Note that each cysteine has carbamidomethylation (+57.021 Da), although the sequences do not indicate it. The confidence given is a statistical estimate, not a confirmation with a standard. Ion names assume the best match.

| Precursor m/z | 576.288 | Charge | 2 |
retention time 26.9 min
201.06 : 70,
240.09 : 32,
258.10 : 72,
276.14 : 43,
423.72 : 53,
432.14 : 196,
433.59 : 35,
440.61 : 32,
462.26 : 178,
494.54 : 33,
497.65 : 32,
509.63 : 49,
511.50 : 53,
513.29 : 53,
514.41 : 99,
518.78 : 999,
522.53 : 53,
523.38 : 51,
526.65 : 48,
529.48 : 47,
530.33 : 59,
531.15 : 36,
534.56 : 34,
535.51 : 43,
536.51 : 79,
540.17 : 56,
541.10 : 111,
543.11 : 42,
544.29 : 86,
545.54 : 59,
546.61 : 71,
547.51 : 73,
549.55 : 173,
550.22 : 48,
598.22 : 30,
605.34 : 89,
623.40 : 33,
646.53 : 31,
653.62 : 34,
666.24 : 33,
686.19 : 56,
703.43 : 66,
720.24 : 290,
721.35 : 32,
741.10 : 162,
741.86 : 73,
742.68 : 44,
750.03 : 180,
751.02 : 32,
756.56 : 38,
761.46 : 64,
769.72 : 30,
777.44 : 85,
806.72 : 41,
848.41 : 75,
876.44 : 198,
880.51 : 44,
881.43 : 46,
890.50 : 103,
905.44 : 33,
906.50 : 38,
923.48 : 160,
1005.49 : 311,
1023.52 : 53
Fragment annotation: 276.14 is y2 +EK; 432.14 is y4 +GV; 703.43 is y6 +RD; 923.48 is y8 +GY; 462.26 is y8^2; 518.78 is y9^2 +L; 605.34 is b5; 720.24 is b6 +D; 777.44 is b7 +G; 876.44 is b8 +V; 1005.49 is b9 +E; 530.33 is y5-NH3; 905.44 is y8-H2O; 906.50 is y8-NH3; 201.06 is a2; 721.35 is b6 iso1
Sequences that fit: {"DLGYRDGVEK": "99%"}
Molecular formula: C49H78N14O18
Calculated mass: 1150.5619 Da
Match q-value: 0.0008
Protein match: Brain-enriched guanylate kinase-associated protein (Begain, Q68EF6)
Order taken from the database: G3-Y4

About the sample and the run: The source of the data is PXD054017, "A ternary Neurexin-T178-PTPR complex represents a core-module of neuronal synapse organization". The study's record names Mus musculus and Rattus norvegicus. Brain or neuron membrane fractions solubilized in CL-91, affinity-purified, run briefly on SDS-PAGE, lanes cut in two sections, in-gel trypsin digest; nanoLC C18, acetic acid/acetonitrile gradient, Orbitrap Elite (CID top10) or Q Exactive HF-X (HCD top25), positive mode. Sample details: material: brain membrane fraction; treatment: affinity purification with anti-RTN4R; method: Orbitrap Elite, CID top10. Cleavage enzyme: trypsin. Fragment m/z values are accurate only to about 0.5.